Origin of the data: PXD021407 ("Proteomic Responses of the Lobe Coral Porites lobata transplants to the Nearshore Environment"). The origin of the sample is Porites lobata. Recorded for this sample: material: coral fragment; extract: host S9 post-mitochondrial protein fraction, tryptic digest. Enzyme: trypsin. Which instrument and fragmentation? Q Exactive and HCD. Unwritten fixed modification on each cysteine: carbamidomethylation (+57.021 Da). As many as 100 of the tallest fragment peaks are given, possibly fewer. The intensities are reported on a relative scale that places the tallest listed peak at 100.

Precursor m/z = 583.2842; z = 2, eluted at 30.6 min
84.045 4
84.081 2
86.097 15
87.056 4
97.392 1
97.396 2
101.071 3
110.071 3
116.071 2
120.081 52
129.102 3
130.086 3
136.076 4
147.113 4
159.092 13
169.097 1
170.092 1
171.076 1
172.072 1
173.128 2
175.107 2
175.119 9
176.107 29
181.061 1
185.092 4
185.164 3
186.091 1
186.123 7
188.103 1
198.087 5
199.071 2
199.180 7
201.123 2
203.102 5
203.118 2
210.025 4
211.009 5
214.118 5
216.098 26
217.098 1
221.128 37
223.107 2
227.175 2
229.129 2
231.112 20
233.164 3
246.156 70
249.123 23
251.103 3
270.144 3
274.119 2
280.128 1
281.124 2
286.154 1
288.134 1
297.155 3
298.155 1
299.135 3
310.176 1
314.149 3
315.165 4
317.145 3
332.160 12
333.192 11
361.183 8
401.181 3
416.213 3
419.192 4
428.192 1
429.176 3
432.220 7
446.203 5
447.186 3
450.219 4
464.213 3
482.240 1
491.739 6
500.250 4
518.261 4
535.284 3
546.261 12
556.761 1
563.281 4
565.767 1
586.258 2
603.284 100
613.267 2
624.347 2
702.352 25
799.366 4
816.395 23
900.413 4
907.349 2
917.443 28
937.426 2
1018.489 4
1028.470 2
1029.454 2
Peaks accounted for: 175.119: y1, 246.156: y2, 361.183: y3, 432.220: y4, 546.261: y5, 603.284: y6, 702.352: y7, 816.395: y8, 917.443: y9, 1018.489: y10, 249.123: b2, 464.213: b4, 563.281: b5, 229.129: y2-NH3, 586.258: y6-NH3, 799.366: y8-NH3, 900.413: y9-NH3, 450.219: y9-H2O++, 231.112: b2-H2O, 332.160: b3-H2O, 446.203: b4-H2O, 447.186: b4-NH3, 221.128: a2, 535.284: a5, 172.072: internal GN, 175.107: internal TT-CO, 185.092: internal TT-H2O, 186.123: internal NV-CO, 188.103: internal TN-CO, 198.087: internal TN-H2O, 203.102: internal TT, 214.118: internal NV, 216.098: internal TN, 297.155: internal TNV-H2O, 299.135: internal TTN-H2O, 315.165: internal TNV, 317.145: internal TTN, 416.213: internal TTNV, 87.056: immonium N, 120.081: immonium F
Best match: FTTNVGNADAR - 99%
PTMs: none | Molecular formula: C48H76N16O18 | Monoisotopic mass: 1164.5523 Da | Precursor mass error: +1.3 ppm | Matched intensity: 73% | Backbone bonds with an ion: 10 of 10 | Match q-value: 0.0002 | Source protein: Sushi, von Willebrand factor type A, EGF and pentraxin domain-containing protein 1 (PLOB_00031177, A0ABN8MTQ9) | Protein positions: 2676-2686 | Measured neutral mass: 1164.554 Da | Order taken from the database: none